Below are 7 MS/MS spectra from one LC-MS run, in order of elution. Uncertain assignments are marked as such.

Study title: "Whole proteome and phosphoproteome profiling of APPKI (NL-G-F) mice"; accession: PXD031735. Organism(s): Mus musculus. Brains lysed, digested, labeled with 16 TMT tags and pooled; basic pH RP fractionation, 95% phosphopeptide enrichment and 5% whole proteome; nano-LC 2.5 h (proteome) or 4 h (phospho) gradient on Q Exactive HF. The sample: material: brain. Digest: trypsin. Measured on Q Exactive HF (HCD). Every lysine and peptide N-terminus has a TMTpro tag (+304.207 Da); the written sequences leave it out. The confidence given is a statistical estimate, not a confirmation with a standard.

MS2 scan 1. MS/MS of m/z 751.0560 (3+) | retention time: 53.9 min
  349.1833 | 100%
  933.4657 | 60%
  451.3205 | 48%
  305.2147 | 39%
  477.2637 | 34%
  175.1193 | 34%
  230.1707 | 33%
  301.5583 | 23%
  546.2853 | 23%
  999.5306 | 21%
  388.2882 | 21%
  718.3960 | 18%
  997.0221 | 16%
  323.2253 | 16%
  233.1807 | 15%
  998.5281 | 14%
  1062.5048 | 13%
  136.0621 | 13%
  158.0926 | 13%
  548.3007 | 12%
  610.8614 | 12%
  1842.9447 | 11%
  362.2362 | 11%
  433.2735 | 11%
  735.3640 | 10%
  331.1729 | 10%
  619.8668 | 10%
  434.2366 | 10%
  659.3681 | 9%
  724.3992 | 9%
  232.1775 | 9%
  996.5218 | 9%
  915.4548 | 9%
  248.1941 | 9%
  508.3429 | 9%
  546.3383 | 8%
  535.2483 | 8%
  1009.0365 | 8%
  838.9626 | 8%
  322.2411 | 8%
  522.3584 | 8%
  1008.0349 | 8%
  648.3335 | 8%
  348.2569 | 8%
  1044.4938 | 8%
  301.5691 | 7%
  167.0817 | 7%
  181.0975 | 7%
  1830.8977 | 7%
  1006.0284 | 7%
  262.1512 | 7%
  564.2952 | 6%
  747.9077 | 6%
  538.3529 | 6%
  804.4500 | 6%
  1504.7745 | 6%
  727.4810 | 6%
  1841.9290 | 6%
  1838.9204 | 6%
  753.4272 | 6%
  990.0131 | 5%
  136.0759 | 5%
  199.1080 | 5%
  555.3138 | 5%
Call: GDS[+79.9663]LKEPTSIADSSR
P(correct): 99%
Molecular formula: C79[13C]14H158N21[15N]4O36P
Precursor error: +3.2 ppm
Source protein: Palmitoyltransferase ZDHHC5 (Zdhhc5, Q8VDZ4)
Fragment ions: y1 at 175.1193, y2 at 262.1512, y3 at 349.1833, y5 at 535.2483, y6 at 648.3335, y7 at 735.3640, y9 at 933.4657, y10 at 1062.5048, y11^2 at 747.9077, y12^2 at 804.4500, b1 at 362.2362, b2 at 477.2637, y1-NH3 at 158.0926, y3-H2O at 331.1729, y9-H2O at 915.4548, y10-H2O at 1044.4938, y13-H3PO4^2 at 838.9626, b3-H3PO4 at 546.2853, b4-H3PO4 at 659.3681, b5-H3PO4^2 at 546.3383, b6-H3PO4^2 at 610.8614, b9-H3PO4^2 at 753.4272, precursor-H3PO4^3 at 718.3960, internal PT-H2O at 181.0975, internal PT at 199.1080, whole tag at 305.2147

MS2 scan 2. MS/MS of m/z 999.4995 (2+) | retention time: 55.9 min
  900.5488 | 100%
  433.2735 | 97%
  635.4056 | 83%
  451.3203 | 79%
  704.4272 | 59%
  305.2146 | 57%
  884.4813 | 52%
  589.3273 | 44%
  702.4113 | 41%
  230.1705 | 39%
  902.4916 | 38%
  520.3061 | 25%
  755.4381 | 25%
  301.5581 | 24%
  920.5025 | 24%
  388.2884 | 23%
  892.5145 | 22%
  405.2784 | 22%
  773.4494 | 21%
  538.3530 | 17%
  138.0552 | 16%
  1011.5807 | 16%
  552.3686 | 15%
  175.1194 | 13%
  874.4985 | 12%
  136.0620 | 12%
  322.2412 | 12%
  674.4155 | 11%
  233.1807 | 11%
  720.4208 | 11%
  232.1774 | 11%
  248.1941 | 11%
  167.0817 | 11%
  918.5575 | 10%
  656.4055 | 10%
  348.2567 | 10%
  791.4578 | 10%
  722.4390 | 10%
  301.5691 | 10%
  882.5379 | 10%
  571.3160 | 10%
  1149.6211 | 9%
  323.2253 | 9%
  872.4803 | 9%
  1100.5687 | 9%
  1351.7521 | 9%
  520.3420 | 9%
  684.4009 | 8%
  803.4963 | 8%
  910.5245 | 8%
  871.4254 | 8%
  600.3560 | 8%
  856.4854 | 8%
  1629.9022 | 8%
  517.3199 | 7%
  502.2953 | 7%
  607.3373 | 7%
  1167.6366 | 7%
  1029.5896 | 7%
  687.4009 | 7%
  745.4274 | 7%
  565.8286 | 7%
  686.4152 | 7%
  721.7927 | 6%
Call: QSS[+79.9663]LAEPVS[+79.9663]PSK
P(correct): 98%
Molecular formula: C68[13C]14H140N16[15N]4O32P2
Precursor error: +3.8 ppm
Source protein: A-kinase anchor protein 10, mitochondrial (Akap10, O88845)
Fragment ions: y1 at 451.3203, y2 at 538.3530, y3 at 635.4056, b1 at 433.2735, b2 at 520.3061, b5 at 871.4254, y2-H2O at 520.3420, y4-H3PO4 at 704.4272, y5-H3PO4 at 803.4963, y6-H3PO4 at 900.5488, y7-H3PO4 at 1029.5896, b2-H2O at 502.2953, b3-H3PO4 at 589.3273, b4-H3PO4 at 702.4113, b5-H3PO4 at 773.4494, b6-H3PO4 at 902.4916, a1 at 405.2784, whole tag at 305.2146

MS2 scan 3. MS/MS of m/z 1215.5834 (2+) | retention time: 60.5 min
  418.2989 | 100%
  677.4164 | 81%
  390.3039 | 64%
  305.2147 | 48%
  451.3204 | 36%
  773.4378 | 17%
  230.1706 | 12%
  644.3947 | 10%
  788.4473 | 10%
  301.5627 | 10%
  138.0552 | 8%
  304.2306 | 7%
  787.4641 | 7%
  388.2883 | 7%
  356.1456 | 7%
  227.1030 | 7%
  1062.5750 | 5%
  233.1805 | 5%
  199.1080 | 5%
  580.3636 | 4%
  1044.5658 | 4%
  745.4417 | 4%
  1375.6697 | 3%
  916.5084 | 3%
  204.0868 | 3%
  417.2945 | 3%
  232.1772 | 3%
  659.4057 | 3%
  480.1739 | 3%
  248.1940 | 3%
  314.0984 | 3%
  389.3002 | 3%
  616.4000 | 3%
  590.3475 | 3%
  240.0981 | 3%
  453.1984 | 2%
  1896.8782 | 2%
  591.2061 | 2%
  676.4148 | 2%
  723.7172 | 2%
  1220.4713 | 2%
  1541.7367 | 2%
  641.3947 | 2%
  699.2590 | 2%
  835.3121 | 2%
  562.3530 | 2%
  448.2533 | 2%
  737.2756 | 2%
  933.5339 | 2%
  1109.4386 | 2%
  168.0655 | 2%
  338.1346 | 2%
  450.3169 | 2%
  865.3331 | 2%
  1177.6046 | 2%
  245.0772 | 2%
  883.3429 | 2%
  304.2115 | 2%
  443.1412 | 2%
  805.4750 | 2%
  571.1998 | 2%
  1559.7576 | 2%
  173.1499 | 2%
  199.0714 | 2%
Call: LPEEPSS[+79.9663]EDEQQPEK
P(correct): 70%
Runners-up: LPEEPS[+79.9663]SEDEQQPEK [30%]
Localization is not certain.
Source protein: Intersectin-1 (Itsn1, Q9Z0R4)
Fragment ions (best match): y1 at 451.3204, y2 at 580.3636, y3 at 677.4164, y4 at 805.4750, y5 at 933.5339, y6 at 1062.5750, y7 at 1177.6046, b1 at 418.2989, b3 at 644.3947, b4 at 773.4378, y2-H2O at 562.3530, y3-H2O at 659.4057, y4-H2O at 787.4641, y4-NH3 at 788.4473, y5-NH3 at 916.5084, y6-H2O at 1044.5658, y9-H3PO4 at 1375.6697, y11-H3PO4 at 1559.7576, a1 at 390.3039, a3 at 616.4000, a4 at 745.4417, internal PE-CO at 199.1080, internal PE at 227.1030, internal ED at 245.0772, internal PEE-H2O at 338.1346, internal PEE at 356.1456, internal PEEP at 453.1984, whole tag at 305.2147

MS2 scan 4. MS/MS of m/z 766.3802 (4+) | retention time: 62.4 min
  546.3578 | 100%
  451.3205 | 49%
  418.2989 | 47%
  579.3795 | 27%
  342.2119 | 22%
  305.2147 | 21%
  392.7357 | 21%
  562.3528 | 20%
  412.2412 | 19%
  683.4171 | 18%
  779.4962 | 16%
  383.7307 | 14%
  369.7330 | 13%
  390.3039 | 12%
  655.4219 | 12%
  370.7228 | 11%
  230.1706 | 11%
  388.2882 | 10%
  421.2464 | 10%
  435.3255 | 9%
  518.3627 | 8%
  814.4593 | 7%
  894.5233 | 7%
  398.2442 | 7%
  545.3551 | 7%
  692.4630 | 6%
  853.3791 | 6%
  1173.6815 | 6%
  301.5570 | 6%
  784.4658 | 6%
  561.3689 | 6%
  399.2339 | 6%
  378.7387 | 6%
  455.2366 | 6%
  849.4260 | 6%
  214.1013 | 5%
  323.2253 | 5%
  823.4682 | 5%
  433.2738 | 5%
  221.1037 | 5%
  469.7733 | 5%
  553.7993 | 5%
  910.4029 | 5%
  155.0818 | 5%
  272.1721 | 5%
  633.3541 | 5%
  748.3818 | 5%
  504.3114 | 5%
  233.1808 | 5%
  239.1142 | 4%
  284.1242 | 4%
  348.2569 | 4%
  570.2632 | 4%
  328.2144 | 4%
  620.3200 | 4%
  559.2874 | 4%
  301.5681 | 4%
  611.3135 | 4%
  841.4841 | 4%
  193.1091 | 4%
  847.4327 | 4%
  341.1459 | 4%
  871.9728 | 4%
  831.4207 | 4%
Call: LQHTGPADDGATRS[+79.9663]PS[+79.9663]IDSIQK
P(correct): 80%
Runners-up: LQHTGPADDGAT[+79.9663]RSPS[+79.9663]IDSIQK [10%]; LQHTGPADDGAT[+79.9663]RS[+79.9663]PSIDSIQK [5%]
Localization is not certain.
Source protein: Plakophilin-4 (Pkp4, Q68FH0)
Fragment ions (best match): y1 at 451.3205, y2 at 579.3795, y3 at 692.4630, y4 at 779.4962, y5 at 894.5233, y6^2 at 504.3114, b1 at 418.2989, b2 at 546.3578, b3 at 683.4171, b3^2 at 342.2119, b4 at 784.4658, b4^2 at 392.7357, b5 at 841.4841, b5^2 at 421.2464, b6^2 at 469.7733, b9^2 at 620.3200, y2-H2O at 561.3689, y2-NH3 at 562.3528, y8-H3PO4 at 1173.6815, b4-H2O^2 at 383.7307, b5-H2O at 823.4682, b5-H2O^2 at 412.2412, b8-H2O^2 at 553.7993, b9-H2O^2 at 611.3135, b14-H3PO4^2 at 847.4327, a1 at 390.3039, a2 at 518.3627, a3 at 655.4219, internal GP at 155.0818, internal HT-H2O at 221.1037, internal HT at 239.1142, internal PAD at 284.1242, internal GPAD at 341.1459, whole tag at 305.2147

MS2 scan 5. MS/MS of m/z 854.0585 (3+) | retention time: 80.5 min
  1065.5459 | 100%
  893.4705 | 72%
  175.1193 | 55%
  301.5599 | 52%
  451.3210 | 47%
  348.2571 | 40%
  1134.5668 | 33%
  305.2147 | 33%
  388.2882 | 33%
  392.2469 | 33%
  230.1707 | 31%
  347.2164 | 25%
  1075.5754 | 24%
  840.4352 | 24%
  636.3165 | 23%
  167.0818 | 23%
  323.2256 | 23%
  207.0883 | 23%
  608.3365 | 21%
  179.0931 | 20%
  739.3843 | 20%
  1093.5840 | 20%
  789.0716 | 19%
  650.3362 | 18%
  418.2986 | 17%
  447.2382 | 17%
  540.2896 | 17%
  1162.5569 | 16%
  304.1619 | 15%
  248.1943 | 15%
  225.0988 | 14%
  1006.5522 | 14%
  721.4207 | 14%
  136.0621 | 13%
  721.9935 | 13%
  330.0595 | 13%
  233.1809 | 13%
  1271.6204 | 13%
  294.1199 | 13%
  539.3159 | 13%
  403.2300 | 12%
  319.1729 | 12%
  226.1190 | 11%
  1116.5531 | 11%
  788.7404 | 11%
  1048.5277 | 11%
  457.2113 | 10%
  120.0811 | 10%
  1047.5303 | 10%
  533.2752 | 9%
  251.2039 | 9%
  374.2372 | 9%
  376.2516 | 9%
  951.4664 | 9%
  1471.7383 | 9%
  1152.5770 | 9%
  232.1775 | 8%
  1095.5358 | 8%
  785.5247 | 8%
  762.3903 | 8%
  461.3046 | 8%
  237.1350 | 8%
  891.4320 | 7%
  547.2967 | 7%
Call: SFS[+79.9663]LGDLSHS[+79.9663]PQTAQHVER
P(correct): 98%
Molecular formula: C97[13C]7H165N29[15N]2O40P2
Precursor error: +2.2 ppm
Source protein: Coiled-coil domain-containing protein 177 (Ccdc177, Q3UHB8)
Fragment ions: y1 at 175.1193, y2 at 304.1619, y3 at 403.2300, y4 at 540.2896, y6 at 739.3843, y7 at 840.4352, y9 at 1065.5459, y9^2 at 533.2752, b1 at 392.2469, b2 at 539.3159, y5-H2O at 650.3362, y8-NH3 at 951.4664, y9-H2O at 1047.5303, y9-NH3 at 1048.5277, y10-H3PO4 at 1134.5668, y11-H3PO4 at 1271.6204, y11-H3PO4^2 at 636.3165, y13-H3PO4 at 1471.7383, b3-H3PO4 at 608.3365, b4-H3PO4 at 721.4207, b6-H3PO4 at 893.4705, b7-H3PO4 at 1006.5522, b8-H3PO4 at 1093.5840, internal SH-H2O at 207.0883, internal SH at 225.0988, internal PQ at 226.1190, internal HV at 237.1350, imm(F) at 120.0811, whole tag at 305.2147

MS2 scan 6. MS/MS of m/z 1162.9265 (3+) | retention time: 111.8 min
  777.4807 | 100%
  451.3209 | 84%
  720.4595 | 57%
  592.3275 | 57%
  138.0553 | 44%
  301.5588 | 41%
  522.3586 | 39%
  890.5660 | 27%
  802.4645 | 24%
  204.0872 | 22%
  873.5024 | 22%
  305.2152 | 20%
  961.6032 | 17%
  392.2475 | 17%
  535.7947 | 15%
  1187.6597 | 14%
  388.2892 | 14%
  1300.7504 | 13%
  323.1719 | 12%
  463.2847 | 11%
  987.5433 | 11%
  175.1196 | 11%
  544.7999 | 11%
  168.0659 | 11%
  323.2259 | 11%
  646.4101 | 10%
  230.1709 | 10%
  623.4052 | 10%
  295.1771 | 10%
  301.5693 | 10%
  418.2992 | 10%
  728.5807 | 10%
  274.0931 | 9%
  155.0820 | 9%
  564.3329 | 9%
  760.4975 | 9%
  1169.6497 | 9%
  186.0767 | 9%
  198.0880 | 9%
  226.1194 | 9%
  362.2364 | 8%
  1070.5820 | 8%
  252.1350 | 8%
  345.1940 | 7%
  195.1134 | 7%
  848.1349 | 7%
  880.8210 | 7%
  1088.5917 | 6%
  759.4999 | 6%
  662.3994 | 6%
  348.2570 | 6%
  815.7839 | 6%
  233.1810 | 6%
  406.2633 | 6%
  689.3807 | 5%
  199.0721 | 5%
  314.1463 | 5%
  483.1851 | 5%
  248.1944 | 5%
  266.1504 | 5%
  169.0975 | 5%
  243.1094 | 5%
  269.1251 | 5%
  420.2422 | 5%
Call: SAEPLANTVLAS[+79.9663]ETEEEGNAQALGPTAK
P(correct): 65%
Runners-up: SAEPLANTVLASET[+79.9663]EEEGNAQALGPTAK [30%]
Localization is not certain.
Source protein: Treacle protein (Tcof1, O08784)
Fragment ions (best match): y1 at 451.3209, y2 at 522.3586, y3 at 623.4052, y4 at 720.4595, y5 at 777.4807, y6 at 890.5660, y7 at 961.6032, b1 at 392.2475, b2 at 463.2847, b3 at 592.3275, b4 at 689.3807, b5 at 802.4645, b6 at 873.5024, b7 at 987.5433, b8 at 1088.5917, b9 at 1187.6597, b10 at 1300.7504, b8-H2O at 1070.5820, b9-H2O at 1169.6497, a3 at 564.3329, internal GP at 155.0820, internal GNA at 243.1094, internal NAQ at 314.1463, whole tag at 305.2152

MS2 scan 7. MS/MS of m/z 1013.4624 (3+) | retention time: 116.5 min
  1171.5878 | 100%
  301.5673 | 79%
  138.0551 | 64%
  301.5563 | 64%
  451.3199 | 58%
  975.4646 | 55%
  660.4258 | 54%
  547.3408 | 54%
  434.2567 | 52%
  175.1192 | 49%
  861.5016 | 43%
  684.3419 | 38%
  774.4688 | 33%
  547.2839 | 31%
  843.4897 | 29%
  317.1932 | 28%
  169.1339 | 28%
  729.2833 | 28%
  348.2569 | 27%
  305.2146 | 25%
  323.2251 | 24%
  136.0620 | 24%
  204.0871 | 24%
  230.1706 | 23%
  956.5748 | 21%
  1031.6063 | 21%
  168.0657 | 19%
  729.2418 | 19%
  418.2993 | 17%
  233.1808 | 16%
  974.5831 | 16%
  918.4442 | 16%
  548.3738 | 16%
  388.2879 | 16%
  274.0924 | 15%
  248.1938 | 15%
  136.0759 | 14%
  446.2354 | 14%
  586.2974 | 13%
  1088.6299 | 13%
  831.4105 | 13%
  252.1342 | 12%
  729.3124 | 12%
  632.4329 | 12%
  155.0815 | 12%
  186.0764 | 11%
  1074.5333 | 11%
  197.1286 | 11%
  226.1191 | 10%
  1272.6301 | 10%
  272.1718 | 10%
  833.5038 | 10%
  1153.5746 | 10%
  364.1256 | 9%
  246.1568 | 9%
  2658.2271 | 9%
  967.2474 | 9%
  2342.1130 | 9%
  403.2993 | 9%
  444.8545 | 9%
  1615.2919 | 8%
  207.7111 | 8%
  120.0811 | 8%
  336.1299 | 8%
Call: ELLNSLGGES[+79.9663]S[+79.9663]GGTTPVGSFHTEAAR
P(correct): 30%
Runners-up: ELLNSLGGES[+79.9663]SGGT[+79.9663]TPVGSFHTEAAR [20%]; ELLNSLGGESS[+79.9663]GGT[+79.9663]TPVGSFHTEAAR [15%]; ELLNSLGGES[+79.9663]SGGTT[+79.9663]PVGSFHTEAAR [10%]; none of these [25%]
Localization is not certain.
Fragment ions (best match): y1 at 175.1192, y2 at 246.1568, y3 at 317.1932, y4 at 446.2354, y5 at 547.2839, y6 at 684.3419, y7 at 831.4105, y8 at 918.4442, y9 at 975.4646, y10 at 1074.5333, y11 at 1171.5878, y11^2 at 586.2974, y12 at 1272.6301, b1 at 434.2567, b2 at 547.3408, b3 at 660.4258, b4 at 774.4688, b5 at 861.5016, b6 at 974.5831, b7 at 1031.6063, b8 at 1088.6299, y11-H2O at 1153.5746, b5-H2O at 843.4897, b6-H2O at 956.5748, a3 at 632.4329, a5 at 833.5038, internal PV-CO at 169.1339, internal PV at 197.1286, imm(F) at 120.0811, whole tag at 305.2146